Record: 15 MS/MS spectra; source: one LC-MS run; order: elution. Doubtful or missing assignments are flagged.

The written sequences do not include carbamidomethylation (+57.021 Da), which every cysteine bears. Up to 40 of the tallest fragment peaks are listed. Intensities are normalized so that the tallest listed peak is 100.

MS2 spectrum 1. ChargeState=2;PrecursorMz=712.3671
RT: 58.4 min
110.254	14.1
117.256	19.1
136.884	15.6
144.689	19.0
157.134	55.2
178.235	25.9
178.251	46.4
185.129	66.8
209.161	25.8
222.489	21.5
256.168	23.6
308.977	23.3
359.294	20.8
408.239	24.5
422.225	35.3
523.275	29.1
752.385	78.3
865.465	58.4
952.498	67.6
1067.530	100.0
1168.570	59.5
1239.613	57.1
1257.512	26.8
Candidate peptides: {"AIATN(deam)SIGTATSTSK": "confident, 99%"}
Ion assignments:
422.225,y4+
523.275,y5+
752.385,y8+
865.465,y9+
952.498,y10+
1067.530,y11+
1168.570,y12+
1239.613,y13+
185.129,b2+
256.168,b3+
157.134,a2+

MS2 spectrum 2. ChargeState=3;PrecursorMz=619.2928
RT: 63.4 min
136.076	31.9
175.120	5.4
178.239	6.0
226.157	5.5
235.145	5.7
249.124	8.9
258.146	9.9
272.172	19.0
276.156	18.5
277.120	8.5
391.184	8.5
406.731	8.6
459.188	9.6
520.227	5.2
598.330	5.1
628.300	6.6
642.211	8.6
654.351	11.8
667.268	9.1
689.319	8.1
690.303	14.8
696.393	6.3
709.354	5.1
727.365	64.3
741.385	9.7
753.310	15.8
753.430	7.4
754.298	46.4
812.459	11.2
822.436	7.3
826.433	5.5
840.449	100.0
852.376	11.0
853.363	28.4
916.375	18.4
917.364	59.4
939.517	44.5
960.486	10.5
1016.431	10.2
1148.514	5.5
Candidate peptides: {"VSGPKEEIVYSM(ox)EN(deam)EK": "confident, 99%"}
Ion assignments:
276.156,y2+
391.184,y3+
520.227,y4+
667.268,y5+
754.298,y6+
917.364,y7+
459.188,y7++
1016.431,y8+
235.145,b5++
598.330,b6+
727.365,b7+
840.449,b8+
939.517,b9+
258.146,y2-H2O+
690.303,y6-CH4SO+
853.363,y7-CH4SO+
709.354,b7-H2O+
822.436,b8-H2O+
812.459,a8+
226.157,int(PK)
696.393,int(PKEEIV)
136.076,Imm-Y

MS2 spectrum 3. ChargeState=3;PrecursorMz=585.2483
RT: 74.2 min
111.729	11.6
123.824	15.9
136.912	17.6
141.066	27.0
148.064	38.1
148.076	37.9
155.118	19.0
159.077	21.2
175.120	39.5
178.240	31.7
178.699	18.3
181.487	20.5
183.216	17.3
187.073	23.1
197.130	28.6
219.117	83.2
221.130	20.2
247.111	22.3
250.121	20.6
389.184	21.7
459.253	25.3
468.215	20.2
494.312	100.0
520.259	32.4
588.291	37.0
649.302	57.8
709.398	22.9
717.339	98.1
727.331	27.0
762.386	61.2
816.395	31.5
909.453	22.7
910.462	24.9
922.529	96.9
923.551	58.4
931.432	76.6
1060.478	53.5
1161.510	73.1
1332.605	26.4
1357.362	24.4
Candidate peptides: {"ADNYETEDVEEFHR": "confident, 99%"}
Ion assignments:
175.120,y1+
459.253,y3+
588.291,y4+
717.339,y5+
816.395,y6+
931.432,y7+
1060.478,y8+
1161.510,y9+
727.331,y11++
187.073,b2+
148.076,y2-NH3++
159.077,a2+

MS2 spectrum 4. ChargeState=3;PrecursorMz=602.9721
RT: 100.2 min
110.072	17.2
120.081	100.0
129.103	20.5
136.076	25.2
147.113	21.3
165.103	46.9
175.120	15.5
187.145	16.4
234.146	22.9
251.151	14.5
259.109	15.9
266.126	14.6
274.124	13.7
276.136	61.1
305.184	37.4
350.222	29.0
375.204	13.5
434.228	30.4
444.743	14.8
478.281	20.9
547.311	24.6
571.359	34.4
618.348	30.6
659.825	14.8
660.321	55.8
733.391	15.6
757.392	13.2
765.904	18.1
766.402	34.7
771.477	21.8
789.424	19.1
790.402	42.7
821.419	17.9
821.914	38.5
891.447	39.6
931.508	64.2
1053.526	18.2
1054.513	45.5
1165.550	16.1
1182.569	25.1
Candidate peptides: {"FQVLHQYTGN(deam)ALEASK": "confident, 99%"}
Ion assignments:
147.113,y1+
234.146,y2+
305.184,y3+
434.228,y4+
547.311,y5+
618.348,y6+
790.402,y8+
891.447,y9+
1054.513,y10+
1182.569,y11+
660.321,y12++
766.402,y14++
276.136,b2+
375.204,b3+
129.103,y1-H2O+
1165.550,y11-NH3+
757.392,y14-H2O++
821.419,y15-H2O++
821.914,y15-NH3++
259.109,b2-NH3+
251.151,int(LH)
266.126,int(HQ)
350.222,int(VLH)
478.281,int(QVLH)
110.072,Imm-H
120.081,Imm-F
136.076,Imm-Y

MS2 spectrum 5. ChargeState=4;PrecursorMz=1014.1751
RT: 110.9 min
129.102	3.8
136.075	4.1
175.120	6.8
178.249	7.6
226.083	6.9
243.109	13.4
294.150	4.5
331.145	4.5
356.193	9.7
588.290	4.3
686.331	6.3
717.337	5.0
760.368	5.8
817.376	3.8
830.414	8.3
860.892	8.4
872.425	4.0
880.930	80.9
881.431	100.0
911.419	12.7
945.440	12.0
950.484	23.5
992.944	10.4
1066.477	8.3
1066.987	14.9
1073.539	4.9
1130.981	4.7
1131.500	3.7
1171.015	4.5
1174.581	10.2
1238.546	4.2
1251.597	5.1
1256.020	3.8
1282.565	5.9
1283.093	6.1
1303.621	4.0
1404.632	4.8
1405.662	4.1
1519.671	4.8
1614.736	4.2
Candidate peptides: {"NQLCGLCGNNDDESTNEFYTSDNTETKDIEEFHR picked at isotope +1": "fairly confident, 95%"}
Ion assignments:
175.120,y1+
588.290,y4+
717.337,y5+
830.414,y6+
945.440,y7+
1073.539,y8+
1174.581,y9+
1303.621,y10+
817.376,y13++
860.892,y14++
911.419,y15++
992.944,y16++
1066.477,y17++
1238.546,y20++
243.109,b2+
356.193,b3+
686.331,b6+
226.083,b2-NH3+
331.145,int(LCG)
136.075,Imm-Y
1066.987,y17++ M+1

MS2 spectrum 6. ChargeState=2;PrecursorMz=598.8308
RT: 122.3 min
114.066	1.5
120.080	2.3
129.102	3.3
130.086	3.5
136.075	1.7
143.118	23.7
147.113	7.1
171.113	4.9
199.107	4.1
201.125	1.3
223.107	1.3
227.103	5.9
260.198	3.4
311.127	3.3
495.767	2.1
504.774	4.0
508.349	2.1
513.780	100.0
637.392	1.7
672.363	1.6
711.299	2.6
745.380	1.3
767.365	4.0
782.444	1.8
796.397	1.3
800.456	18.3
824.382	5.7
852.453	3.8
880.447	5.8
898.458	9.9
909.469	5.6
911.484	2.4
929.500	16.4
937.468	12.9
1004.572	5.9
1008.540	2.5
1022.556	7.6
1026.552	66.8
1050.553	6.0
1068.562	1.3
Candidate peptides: {"GIPEYELLIK, carrying a sodium ion in place of a proton (+21.982 Da) at an undetermined site": "fairly confident, 90%"}
Ion assignments:
147.113,y1+
260.198,y2+
637.392,y5+
800.456,y6+
929.500,y7+
1026.552,y8+
513.780,y8++
171.113,b2+
711.299,b6+
824.382,b7+
937.468,b8+
1050.553,b9+
129.102,y1-H2O+
130.086,y1-NH3+
782.444,y6-H2O+
911.484,y7-H2O+
1008.540,y8-H2O+
504.774,y8-H2O++
143.118,a2+
909.469,a8+
1022.556,a9+
199.107,int(PE-CO)
227.103,int(PE)
767.365,int(PEYE(na)LL)
136.075,Imm-Y

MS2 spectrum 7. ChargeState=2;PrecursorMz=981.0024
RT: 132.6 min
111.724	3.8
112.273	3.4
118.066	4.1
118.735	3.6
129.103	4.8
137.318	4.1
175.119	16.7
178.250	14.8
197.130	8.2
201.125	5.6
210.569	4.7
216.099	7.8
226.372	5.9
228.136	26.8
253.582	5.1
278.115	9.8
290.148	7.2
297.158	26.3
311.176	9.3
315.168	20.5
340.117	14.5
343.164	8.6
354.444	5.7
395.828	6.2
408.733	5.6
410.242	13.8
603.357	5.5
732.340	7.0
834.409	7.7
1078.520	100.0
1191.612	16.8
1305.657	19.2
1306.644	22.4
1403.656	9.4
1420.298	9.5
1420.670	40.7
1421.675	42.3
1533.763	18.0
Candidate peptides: {"VQSLLN(deam)NIPFSSQEIDR": "tentative, 50%", "VQSLLNN(deam)IPFSSQEIDR": "tentative, 50%"}
Ion assignments for the first candidate:
175.119,y1+
290.148,y2+
834.409,y7+
1078.520,y9+
1191.612,y10+
1305.657,y11+
1420.670,y12+
1533.763,y13+
228.136,b2+
315.168,b3+
1403.656,y12-NH3+
297.158,b3-H2O+
410.242,b4-H2O+
201.125,int(SL)
216.099,int(QS)
343.164,int(LN(deam)N)
1421.675,y12+ M+1

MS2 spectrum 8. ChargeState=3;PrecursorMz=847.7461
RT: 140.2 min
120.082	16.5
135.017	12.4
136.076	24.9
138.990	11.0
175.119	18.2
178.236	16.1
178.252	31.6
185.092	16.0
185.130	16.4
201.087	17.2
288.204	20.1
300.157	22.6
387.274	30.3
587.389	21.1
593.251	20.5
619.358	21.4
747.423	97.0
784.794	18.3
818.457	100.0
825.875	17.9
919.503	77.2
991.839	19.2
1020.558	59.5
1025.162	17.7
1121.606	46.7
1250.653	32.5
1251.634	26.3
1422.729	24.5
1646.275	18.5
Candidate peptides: {"IADEYYTYVTAETTTACTVVLR picked at isotope +1": "confident, 99%"}
Ion assignments:
175.119,y1+
288.204,y2+
387.274,y3+
587.389,y5+
747.423,y6+
818.457,y7+
919.503,y8+
1020.558,y9+
1121.606,y10+
1250.653,y11+
1422.729,y13+
185.130,b2+
300.157,b3+
201.087,int(AE)
136.076,Imm-Y

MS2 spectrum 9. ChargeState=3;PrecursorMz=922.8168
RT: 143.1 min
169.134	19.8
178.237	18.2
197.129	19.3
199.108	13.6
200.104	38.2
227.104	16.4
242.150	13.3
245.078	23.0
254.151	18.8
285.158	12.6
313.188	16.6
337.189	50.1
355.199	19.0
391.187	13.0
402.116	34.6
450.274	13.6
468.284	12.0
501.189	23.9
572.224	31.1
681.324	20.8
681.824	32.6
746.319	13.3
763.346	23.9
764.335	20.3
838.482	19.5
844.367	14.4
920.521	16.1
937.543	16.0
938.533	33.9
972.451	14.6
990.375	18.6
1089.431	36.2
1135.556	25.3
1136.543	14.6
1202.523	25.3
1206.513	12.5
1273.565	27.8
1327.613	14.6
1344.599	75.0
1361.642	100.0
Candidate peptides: none found

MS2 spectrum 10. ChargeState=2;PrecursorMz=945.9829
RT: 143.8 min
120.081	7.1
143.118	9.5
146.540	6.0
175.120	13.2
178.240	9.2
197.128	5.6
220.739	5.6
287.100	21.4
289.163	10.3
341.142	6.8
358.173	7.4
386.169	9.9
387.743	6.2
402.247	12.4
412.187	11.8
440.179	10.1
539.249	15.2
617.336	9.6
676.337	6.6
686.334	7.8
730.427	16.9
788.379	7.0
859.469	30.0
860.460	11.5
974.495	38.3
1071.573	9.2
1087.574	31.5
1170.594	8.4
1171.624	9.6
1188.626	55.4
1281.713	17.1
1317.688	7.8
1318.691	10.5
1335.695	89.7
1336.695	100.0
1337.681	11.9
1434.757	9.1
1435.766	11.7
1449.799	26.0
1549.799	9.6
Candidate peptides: {"GLN(deam)GNVFTLDELNTINR": "fairly confident, 85%", "GLNGN(deam)VFTLDELNTINR": "doubtful, 5%"}
Ion assignments for the first candidate:
175.120,y1+
289.163,y2+
402.247,y3+
617.336,y5+
730.427,y6+
859.469,y7+
974.495,y8+
1087.574,y9+
1188.626,y10+
1335.695,y11+
1434.757,y12+
1317.688,y11-H2O+
440.179,b5-NH3+
539.249,b6-NH3+
143.118,a2+
287.100,int(N(deam)GN)
386.169,int(N(deam)GNV)
120.081,Imm-F
1318.691,y11-H2O+ M+1
1336.695,y11+ M+1
1435.766,y12+ M+1

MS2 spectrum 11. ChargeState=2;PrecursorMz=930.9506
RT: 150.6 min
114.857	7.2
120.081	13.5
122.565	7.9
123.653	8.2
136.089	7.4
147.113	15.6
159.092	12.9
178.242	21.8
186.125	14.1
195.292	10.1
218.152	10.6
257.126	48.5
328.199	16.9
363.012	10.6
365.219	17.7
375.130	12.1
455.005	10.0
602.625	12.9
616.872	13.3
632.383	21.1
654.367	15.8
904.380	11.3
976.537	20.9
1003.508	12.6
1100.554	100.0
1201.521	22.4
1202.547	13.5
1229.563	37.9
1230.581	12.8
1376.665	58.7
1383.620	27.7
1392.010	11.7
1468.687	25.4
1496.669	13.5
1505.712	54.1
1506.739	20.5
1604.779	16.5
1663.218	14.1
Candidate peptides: no reliable match

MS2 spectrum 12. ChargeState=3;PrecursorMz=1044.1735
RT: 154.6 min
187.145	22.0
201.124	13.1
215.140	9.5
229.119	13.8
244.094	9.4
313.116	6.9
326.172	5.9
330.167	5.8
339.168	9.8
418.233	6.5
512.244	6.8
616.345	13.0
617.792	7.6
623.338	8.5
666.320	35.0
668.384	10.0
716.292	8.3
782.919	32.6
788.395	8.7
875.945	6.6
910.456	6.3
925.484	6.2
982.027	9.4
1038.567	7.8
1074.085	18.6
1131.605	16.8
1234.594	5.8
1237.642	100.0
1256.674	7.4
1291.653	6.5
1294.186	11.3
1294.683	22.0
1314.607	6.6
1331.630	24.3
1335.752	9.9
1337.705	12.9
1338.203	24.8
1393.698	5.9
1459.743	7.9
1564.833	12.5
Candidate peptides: {"DILNPVETLTVSETSAEPPSFDGN(deam)GINNAK": "tentative, 55%", "another sequence or form": "tentative, 45%"}
Ion assignments:
616.345,y6+
788.395,y8+
617.792,y12++
1331.630,y13+
666.320,y13++
229.119,b2+
1314.607,y13-NH3+
201.124,a2+
326.172,int(PVE)
330.167,int(VET)

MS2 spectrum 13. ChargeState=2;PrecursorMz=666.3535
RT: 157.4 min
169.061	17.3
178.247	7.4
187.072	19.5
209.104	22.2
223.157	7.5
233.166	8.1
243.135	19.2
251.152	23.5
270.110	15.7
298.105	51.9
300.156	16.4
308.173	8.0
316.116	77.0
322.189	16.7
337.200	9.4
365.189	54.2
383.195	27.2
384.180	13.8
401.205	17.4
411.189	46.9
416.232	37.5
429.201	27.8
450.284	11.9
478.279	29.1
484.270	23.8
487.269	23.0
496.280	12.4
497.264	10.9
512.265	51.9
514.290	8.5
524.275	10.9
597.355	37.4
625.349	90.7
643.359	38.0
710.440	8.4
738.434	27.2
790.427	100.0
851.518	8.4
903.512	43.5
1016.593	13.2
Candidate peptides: {"EGELIFGVAHIF": "confident, 99%"}
Ion assignments:
416.232,y3+
487.269,y4+
643.359,y6+
790.427,y7+
903.512,y8+
1016.593,y9+
187.072,b2+
316.116,b3+
429.201,b4+
169.061,b2-H2O+
298.105,b3-H2O+
411.189,b4-H2O+
524.275,b5-H2O+
401.205,a4+
209.104,int(AH)
223.157,int(HI-CO)
243.135,int(EL)
251.152,int(HI)
300.156,int(GEL)
308.173,int(VAH)
322.189,int(AHI)

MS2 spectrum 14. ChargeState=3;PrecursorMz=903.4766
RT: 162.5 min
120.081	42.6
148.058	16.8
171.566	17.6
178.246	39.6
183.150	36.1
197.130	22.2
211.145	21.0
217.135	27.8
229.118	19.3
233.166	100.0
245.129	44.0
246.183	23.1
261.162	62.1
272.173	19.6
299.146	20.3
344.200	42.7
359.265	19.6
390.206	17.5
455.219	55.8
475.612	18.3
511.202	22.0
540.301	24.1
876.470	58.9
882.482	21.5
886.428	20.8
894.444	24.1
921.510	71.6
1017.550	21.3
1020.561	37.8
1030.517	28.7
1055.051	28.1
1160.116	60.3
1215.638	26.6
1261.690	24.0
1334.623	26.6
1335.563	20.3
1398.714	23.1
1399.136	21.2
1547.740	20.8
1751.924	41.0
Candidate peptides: unidentified

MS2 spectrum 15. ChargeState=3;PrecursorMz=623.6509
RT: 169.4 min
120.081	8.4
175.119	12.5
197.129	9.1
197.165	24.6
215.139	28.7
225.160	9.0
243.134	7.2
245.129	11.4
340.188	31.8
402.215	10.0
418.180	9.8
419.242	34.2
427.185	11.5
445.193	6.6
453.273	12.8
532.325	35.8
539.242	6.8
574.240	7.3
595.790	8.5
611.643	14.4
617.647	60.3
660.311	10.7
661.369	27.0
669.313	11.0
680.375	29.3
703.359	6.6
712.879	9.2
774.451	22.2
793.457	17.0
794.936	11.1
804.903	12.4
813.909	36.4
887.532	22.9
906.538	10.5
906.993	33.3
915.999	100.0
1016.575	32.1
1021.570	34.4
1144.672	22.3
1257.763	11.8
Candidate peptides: {"ELSDELKELLELPFR + a potassium ion in place of a proton (+37.956 Da) (site open)": "fairly confident, 90%"}
Ion assignments:
175.119,y1+
419.242,y3+
532.325,y4+
661.369,y5+
774.451,y6+
887.532,y7+
1016.575,y8+
1144.672,y9+
1257.763,y10+
712.879,y11++
813.909,y13++
243.134,b2+
445.193,b4+
427.185,b7++
669.313,b11++
402.215,y3-NH3+
804.903,y13-H2O++
418.180,b7-H2O++
539.242,b9-H2O++
595.790,b10-H2O++
660.311,b11-H2O++
215.139,a2+
617.647,precursor-H2O+++
245.129,int(PF)
340.188,int(ELP)
453.273,int(LELP)
120.081,Imm-F

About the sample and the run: Derived from Caenorhabditis elegans. About 1,500 worms per replicate were lysed with SDS/guanidinium buffer, sonicated with glass beads, reduced, alkylated and digested by SP3. Label-free DDA HCD nanoLC-MS/MS used a 2 h gradient on a 50 cm C18 column with an Orbitrap Fusion Lumos. Enzymatic digestion was performed using trypsin. Instrument: Orbitrap Fusion Lumos (fragmentation by HCD).